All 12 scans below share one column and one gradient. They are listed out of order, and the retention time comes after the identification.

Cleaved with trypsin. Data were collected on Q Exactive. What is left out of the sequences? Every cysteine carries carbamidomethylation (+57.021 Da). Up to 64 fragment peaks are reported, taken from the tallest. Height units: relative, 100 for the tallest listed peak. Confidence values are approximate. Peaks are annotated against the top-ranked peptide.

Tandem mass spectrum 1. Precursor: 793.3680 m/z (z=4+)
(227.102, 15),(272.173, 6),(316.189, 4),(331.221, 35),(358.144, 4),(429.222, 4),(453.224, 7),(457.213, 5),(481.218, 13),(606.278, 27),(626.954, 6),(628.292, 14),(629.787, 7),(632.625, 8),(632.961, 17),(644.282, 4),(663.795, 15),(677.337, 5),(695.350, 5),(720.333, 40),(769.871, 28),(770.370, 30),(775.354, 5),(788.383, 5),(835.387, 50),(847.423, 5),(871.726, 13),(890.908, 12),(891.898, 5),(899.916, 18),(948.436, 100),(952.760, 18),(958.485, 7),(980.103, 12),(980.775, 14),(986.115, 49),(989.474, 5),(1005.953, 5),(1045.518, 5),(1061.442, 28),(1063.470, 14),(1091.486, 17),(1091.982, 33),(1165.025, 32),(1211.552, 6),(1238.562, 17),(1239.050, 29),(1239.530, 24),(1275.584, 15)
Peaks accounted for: y(15)²⁺ = 948.436; y(13)²⁺ = 835.387; y(25)³⁺ = 986.115; y(11)²⁺ = 720.333; y(2) = 331.221; y(18)²⁺ 13C = 1091.982; y(19)²⁺ = 1165.025; y(12)²⁺ 13C = 770.370; y(12)²⁺ = 769.871; y(9)²⁺ = 606.278; y(14)²⁺ = 899.916; y(18)²⁺ = 1091.486; y(20)²⁺ = 1238.562; y(15)³⁺ 13C = 632.961; PE internal = 227.102; b(12) = 1275.584; y(10)²⁺ = 663.795; y(21)³⁺ = 871.726; y(14)-H2O²⁺ = 890.908; y(15)³⁺ = 632.625; b(12)-NH3²⁺ = 629.787; y(7)-NH3²⁺ = 453.224; y(9) = 1211.552; y(16)²⁺ = 1005.953; b(9) = 989.474; b(7) = 695.350; b(7)-H2O = 677.337; PEMV internal = 457.213; b(3) = 316.189; y(3)-NH3 = 429.222; PEM internal = 358.144
Matches:
- TLTGANHFFGNDPEMVIDECAEYLDRR (confidence 90%)
tR = 123.6 min

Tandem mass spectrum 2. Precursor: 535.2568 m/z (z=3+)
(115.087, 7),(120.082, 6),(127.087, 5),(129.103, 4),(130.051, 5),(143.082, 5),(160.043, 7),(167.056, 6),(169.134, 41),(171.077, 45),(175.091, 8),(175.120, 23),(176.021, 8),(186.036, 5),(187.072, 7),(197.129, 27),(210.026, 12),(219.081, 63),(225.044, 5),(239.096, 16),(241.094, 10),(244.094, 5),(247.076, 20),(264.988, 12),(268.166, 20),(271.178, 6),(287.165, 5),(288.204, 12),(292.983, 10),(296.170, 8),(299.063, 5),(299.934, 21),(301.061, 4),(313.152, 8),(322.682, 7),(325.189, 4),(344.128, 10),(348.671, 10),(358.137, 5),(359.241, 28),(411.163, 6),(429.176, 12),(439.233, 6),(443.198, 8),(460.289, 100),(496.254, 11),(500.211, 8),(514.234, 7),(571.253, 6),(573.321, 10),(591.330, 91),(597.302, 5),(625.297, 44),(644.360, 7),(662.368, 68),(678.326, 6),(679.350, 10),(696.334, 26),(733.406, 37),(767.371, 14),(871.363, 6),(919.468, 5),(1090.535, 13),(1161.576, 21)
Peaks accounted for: y(4) = 460.289; y(5) = 591.330; y(6) = 662.368; a(2) = 219.081; PV-CO internal = 169.134; y(7) = 733.406; y(3) = 359.241; PV internal = 197.129; y(1) = 175.120; y(13) = 1161.576; b(2) = 247.076; PVA internal = 268.166; y(12) = 1090.535; y(2) = 288.204; y(5)-H2O = 573.321; y(15)²⁺ = 679.350; b(3) = 344.128; y(5)²⁺ = 296.170; b(4) = 443.198; y(6)-H2O²⁺ = 322.682; GE internal = 187.072; b(5) = 514.234; y(6)-H2O = 644.360; AA-CO internal = 115.087; b(6) = 571.253; b(10) = 871.363; PVAGGG internal = 439.233; y(2)-NH3 = 271.178; y(9) = 919.468; AA internal = 143.082; y(5)-H2O²⁺ = 287.165; GGE internal = 244.094; PVAG internal = 325.189
Matches:
- DMPVAGGGGEAAMTALR (confidence 99%)
tR = 88.6 min

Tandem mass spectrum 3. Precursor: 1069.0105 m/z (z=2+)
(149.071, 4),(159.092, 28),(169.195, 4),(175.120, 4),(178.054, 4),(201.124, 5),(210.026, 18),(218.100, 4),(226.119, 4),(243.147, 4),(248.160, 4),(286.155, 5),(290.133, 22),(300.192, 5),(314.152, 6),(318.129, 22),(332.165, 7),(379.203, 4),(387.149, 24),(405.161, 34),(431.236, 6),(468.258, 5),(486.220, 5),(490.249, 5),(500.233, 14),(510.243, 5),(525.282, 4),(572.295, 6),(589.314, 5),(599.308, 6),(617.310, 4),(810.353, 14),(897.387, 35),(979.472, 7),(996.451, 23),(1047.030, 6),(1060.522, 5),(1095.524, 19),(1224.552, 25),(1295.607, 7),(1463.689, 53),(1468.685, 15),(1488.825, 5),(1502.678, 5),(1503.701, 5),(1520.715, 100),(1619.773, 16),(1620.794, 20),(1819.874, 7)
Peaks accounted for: y(15) = 1520.715; y(14) = 1463.689; y(8) = 897.387; b(3) = 405.161; immonium W = 159.092; y(11) = 1224.552; b(3)-H2O = 387.149; y(9) = 996.451; a(2) = 290.133; b(2) = 318.129; y(10) = 1095.524; y(16) = 1619.773; y(7) = 810.353; b(4)-H2O = 500.233; MSL internal = 332.165; y(12) = 1295.607; y(18) = 1819.874; MSLV internal = 431.236; MSL-H2O internal = 314.152; b(5)-H2O = 599.308; y(15)-NH3 = 1503.701; SLV internal = 300.192; SL internal = 201.124; y(4) = 510.243; b(5) = 617.310; GPA internal = 226.119; y(3) = 379.203; y(2) = 248.160
Matches:
- WMSLVGPAAEVVSGNEMMTK (confidence 99%)
tR = 117.1 min

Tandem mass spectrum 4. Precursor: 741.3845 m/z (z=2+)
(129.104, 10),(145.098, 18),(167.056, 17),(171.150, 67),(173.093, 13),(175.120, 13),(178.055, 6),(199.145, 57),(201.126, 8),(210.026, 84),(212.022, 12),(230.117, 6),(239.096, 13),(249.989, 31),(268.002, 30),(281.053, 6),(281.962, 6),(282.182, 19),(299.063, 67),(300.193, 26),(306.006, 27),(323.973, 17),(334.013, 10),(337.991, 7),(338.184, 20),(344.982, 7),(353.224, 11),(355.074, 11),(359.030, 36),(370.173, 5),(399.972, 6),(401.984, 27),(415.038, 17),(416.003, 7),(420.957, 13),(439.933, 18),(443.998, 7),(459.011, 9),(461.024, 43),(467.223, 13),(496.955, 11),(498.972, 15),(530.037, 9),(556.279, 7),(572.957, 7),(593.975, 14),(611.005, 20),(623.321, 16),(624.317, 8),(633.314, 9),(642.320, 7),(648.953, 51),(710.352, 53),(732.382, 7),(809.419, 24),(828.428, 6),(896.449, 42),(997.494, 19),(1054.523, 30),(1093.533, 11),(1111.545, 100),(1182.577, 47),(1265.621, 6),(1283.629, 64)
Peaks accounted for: y(11) = 1111.545; a(2) = 171.150; y(13) = 1283.629; b(2) = 199.145; y(6) = 710.352; y(12) = 1182.577; y(8) = 896.449; y(10) = 1054.523; b(3) = 300.193; y(7) = 809.419; y(2) = 338.184; b(3)-H2O = 282.182; y(9) = 997.494; TA-CO internal = 145.098; y(5) = 623.321; TA internal = 173.093; y(3) = 467.223; y(1) = 175.120; y(11)-H2O = 1093.533; b(4)-H2O = 353.224; y(13)-H2O²⁺ = 633.314; VT internal = 201.126; precursor-H2O²⁺ = 732.382; y(13)²⁺ = 642.320; y(11)²⁺ = 556.279; y(13)-H2O = 1265.621; TAG internal = 230.117
Matches:
- VVTAGGTSVSGVEYR (confidence 99%)
tR = 58.4 min

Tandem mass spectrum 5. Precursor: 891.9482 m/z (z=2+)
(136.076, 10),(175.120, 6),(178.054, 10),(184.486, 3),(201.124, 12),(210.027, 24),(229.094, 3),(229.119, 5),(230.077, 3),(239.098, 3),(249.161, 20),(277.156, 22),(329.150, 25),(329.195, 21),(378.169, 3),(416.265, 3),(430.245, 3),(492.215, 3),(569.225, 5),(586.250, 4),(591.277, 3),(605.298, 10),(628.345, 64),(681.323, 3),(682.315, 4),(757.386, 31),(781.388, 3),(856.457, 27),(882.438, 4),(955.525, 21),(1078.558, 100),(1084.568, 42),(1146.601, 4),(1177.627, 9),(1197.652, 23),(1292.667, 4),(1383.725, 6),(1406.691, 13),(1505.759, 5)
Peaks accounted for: y(6) = 628.345; y(10) = 1084.568; y(7) = 757.386; y(8) = 856.457; y(11) = 1197.652; y(3) = 329.195; y(9) = 955.525; a(2) = 201.124; y(13) = 1383.725; y(1) = 175.120; b(2) = 229.119; b(6)-NH3 = 569.225; b(6) = 586.250; b(7)-NH3 = 682.315; y(4) = 430.245; b(7)-H2O = 681.323; GNG internal = 229.094
Matches:
- DLGNGEIEVVEPTTPGR (confidence 99%)
tR = 94.4 min

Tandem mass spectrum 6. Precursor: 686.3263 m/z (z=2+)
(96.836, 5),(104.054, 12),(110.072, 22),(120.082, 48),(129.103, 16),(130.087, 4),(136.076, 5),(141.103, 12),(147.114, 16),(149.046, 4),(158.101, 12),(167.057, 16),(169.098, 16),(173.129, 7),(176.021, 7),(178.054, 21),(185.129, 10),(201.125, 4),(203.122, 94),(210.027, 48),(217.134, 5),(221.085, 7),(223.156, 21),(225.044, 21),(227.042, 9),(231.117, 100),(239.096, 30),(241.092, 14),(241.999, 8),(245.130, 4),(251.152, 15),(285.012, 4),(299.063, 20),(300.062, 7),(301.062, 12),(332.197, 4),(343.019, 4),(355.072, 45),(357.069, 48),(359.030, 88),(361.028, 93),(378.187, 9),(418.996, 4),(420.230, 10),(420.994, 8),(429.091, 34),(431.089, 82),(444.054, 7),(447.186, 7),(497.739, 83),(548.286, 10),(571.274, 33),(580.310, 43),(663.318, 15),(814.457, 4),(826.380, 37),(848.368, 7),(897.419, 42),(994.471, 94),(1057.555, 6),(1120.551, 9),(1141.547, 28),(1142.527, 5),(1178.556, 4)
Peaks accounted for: b(2) = 231.117; y(8) = 994.471; a(2) = 203.122; y(8)²⁺ = 497.739; immonium F = 120.082; y(7) = 897.419; y(6) = 826.380; y(9)²⁺ = 571.274; y(9) = 1141.547; y(1) = 147.114; PA internal = 169.098; y(1)-H2O = 129.103; y(5) = 663.318; immonium M = 104.054; PA-CO internal = 141.103; y(3) = 420.230; y(4) = 548.286; b(3) = 378.187; PAYD internal = 447.186; FP-CO internal = 217.134; immonium Y = 136.076; FP internal = 245.130; y(1)-NH3 = 130.087
Matches:
- MVFPAYDQCIK (confidence 99%)
tR = 85.9 min

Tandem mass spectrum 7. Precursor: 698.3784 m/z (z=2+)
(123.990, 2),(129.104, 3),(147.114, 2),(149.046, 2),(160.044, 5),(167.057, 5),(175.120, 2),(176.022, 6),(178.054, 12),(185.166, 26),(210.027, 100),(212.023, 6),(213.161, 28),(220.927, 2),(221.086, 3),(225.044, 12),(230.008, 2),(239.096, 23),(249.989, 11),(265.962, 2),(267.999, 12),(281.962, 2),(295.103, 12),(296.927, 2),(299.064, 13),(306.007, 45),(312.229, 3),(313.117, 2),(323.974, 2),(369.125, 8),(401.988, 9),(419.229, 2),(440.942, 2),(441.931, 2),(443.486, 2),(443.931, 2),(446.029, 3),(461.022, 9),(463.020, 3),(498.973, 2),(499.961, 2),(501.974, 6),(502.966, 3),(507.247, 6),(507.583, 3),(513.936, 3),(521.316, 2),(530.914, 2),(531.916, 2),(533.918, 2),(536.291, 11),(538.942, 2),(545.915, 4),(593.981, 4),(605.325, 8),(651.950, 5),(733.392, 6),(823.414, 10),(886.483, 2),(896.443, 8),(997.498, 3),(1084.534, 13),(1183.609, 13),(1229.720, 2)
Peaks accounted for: b(2) = 213.161; a(2) = 185.166; y(11) = 1084.534; y(12) = 1183.609; y(9) = 896.443; y(7) = 605.325; y(8) = 733.392; y(1)-H2O = 129.104; b(3) = 312.229; y(10) = 997.498; y(5) = 419.229; y(1) = 147.114
Matches:
- IVVSTYQSVSGAGK (confidence 99%)
tR = 58.5 min

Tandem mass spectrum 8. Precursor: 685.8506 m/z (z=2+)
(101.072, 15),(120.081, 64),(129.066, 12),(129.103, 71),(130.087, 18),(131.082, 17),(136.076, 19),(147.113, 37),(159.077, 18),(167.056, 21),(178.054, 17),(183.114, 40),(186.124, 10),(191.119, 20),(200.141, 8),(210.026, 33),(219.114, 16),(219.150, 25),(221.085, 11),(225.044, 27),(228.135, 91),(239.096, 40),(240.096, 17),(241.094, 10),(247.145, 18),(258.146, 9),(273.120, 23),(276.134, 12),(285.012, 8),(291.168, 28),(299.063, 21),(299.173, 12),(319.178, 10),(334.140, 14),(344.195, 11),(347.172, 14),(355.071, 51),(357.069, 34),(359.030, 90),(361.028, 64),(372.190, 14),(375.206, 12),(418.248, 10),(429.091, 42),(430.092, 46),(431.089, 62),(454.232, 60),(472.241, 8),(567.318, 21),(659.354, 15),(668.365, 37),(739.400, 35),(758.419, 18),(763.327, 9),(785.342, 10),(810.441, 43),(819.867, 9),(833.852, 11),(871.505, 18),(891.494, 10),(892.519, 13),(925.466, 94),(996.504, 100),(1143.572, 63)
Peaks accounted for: y(10) = 996.504; y(9) = 925.466; b(3) = 228.135; y(1)-H2O = 129.103; immonium F = 120.081; y(11) = 1143.572; y(4) = 454.232; y(8) = 810.441; y(1) = 147.113; y(6) = 668.365; y(7) = 739.400; y(3) = 291.168; VF-CO internal = 219.150; y(5) = 567.318; FA-CO internal = 191.119; immonium Y = 136.076; VF internal = 247.145; y(1)-NH3 = 130.087; FA internal = 219.114; a(2) = 101.072; FAD internal = 334.140; b(4) = 375.206; b(2) = 129.066; a(3) = 200.141
Matches:
- GAVFADAATLYGSK (confidence 99%)
tR = 89.4 min

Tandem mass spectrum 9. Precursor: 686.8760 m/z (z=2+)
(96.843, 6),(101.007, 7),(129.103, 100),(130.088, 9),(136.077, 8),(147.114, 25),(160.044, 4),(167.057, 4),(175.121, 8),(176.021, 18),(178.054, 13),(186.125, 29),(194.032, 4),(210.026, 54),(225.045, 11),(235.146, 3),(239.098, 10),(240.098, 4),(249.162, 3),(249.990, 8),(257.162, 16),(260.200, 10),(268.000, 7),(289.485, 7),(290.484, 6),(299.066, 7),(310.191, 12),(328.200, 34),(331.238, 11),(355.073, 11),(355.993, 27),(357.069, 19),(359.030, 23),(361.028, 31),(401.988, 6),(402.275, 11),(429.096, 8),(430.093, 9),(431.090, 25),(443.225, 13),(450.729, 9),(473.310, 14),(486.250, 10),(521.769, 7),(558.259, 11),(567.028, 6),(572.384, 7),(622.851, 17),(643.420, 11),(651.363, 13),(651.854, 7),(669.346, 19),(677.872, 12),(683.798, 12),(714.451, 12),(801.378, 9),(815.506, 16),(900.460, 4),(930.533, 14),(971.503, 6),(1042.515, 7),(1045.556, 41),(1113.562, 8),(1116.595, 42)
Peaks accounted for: y(1)-H2O = 129.103; y(12) = 1116.595; y(11) = 1045.556; b(4) = 328.200; GK internal = 186.125; y(1) = 147.114; y(13)²⁺ = 622.851; b(3) = 257.162; y(9) = 815.506; y(5) = 473.310; y(10) = 930.533; b(5) = 443.225; y(14)²⁺ = 651.363; precursor-H2O²⁺ = 677.872; y(8) = 714.451; b(4)-H2O = 310.191; b(6) = 558.259; y(4) = 402.275; y(7) = 643.420; y(3) = 331.238; b(11)²⁺ = 486.250; y(2) = 260.200; b(10)²⁺ = 450.729; b(9) = 801.378; y(1)-NH3 = 130.088; b(13) = 1113.562; b(12)²⁺ = 521.769; b(12) = 1042.515; y(6) = 572.384; b(11) = 971.503; b(10) = 900.460
Matches:
- AGKADDTAAVAAALK (confidence 99%)
tR = 63.0 min

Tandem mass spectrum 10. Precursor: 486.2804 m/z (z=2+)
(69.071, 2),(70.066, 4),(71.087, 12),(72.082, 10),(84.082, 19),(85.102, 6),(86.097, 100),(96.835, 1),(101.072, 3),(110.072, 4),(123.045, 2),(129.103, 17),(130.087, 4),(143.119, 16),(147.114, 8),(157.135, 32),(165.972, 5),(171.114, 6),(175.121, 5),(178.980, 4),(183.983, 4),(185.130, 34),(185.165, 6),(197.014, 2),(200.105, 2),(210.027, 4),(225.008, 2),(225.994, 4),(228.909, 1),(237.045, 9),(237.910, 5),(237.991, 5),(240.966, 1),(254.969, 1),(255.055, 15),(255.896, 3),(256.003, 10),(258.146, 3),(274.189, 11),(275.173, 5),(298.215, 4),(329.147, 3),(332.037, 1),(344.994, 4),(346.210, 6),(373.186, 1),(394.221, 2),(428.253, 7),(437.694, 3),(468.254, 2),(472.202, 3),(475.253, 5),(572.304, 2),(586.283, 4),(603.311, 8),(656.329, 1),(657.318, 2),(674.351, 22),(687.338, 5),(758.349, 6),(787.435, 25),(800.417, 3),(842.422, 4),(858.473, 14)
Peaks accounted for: immonium L/I = 86.097; b(2) = 185.130; a(2) = 157.135; y(7) = 787.435; y(6) = 674.351; immonium K-NH3 = 84.082; y(1)-H2O = 129.103; y(8) = 858.473; y(5) = 603.311; y(1) = 147.114; y(3) = 346.210; y(4) = 475.253; y(2) = 275.173; y(1)-NH3 = 130.087; b(3) = 298.215; y(5)-NH3 = 586.283; AQE internal = 329.147; y(2)-NH3 = 258.146; immonium Q = 101.072; AQ internal = 200.105; y(7)²⁺ = 394.221; y(6)-NH3 = 657.318
Matches:
- IALAQEAQK (confidence 99%)
tR = 36.9 min

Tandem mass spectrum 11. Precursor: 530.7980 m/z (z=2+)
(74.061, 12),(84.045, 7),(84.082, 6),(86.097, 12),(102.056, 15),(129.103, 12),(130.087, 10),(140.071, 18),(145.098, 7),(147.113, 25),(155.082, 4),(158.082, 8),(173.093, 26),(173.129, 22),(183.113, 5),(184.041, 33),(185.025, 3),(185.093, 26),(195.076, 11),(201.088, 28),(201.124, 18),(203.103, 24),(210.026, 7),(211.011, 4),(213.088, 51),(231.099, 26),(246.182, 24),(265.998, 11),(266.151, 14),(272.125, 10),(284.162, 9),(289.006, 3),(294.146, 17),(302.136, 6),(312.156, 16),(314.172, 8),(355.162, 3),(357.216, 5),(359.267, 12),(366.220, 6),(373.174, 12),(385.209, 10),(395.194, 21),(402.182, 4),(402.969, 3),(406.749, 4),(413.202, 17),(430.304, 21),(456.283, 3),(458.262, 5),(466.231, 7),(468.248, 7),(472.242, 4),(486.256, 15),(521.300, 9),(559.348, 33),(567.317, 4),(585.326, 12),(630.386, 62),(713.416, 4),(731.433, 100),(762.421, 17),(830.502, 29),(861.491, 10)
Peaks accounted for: y(7) = 731.433; y(6) = 630.386; b(2)-H2O = 213.088; y(5) = 559.348; y(8) = 830.502; AE internal = 201.088; b(2) = 231.099; TA internal = 173.093; y(1) = 147.113; a(2) = 203.103; y(2) = 246.182; TV-CO internal = 173.129; y(4) = 430.304; TV internal = 201.124; b(4)-H2O = 413.202; b(3)-H2O = 312.156; a(1) = 102.056; immonium T = 74.061; y(3) = 359.267; y(1)-H2O = 129.103; TAEA internal = 373.174; immonium L/I = 86.097; AEA internal = 272.125; AEAL internal = 385.209; y(1)-NH3 = 130.087; EAL internal = 314.172; TA-CO internal = 145.098; immonium E-H2O = 84.045; y(7)²⁺ = 366.220; TAE internal = 302.136; immonium K-NH3 = 84.082; y(7)-H2O²⁺ = 357.216; TV-H2O internal = 183.113; y(7)-H2O = 713.416; TA-H2O internal = 155.082; y(8)-H2O²⁺ = 406.749
Matches:
- ETVTAEALVK (confidence 99%)
tR = 59.8 min

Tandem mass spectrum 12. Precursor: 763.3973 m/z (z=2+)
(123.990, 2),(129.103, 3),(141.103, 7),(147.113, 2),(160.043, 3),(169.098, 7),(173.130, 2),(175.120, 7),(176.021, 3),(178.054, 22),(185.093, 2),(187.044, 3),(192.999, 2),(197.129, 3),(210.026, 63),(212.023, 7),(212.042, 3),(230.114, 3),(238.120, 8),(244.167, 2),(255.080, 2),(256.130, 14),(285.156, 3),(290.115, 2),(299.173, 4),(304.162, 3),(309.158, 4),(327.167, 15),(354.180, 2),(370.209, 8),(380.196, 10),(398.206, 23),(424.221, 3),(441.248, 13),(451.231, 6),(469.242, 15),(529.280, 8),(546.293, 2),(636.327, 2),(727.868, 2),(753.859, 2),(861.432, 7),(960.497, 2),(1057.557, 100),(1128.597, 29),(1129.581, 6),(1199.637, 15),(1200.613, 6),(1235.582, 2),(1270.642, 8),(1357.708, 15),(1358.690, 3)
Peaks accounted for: y(9) = 1057.557; y(10) = 1128.597; b(5) = 398.206; y(11) = 1199.637; b(4) = 327.167; y(13) = 1357.708; b(6) = 469.242; b(3) = 256.130; a(6) = 441.248; b(5)-H2O = 380.196; b(3)-H2O = 238.120; y(9)²⁺ = 529.280; y(12) = 1270.642; a(5) = 370.209; a(2) = 141.103; b(2) = 169.098; y(1) = 175.120; y(7) = 861.432; b(6)-H2O = 451.231; a(4) = 299.173; b(4)-H2O = 309.158; SAA internal = 230.114; y(2) = 304.162; PV internal = 197.129; y(14)²⁺ = 727.868; PS internal = 185.093; y(8) = 960.497; y(4) = 546.293
Matches:
- APSAAAPVVSELEER (confidence 99%)
tR = 79.7 min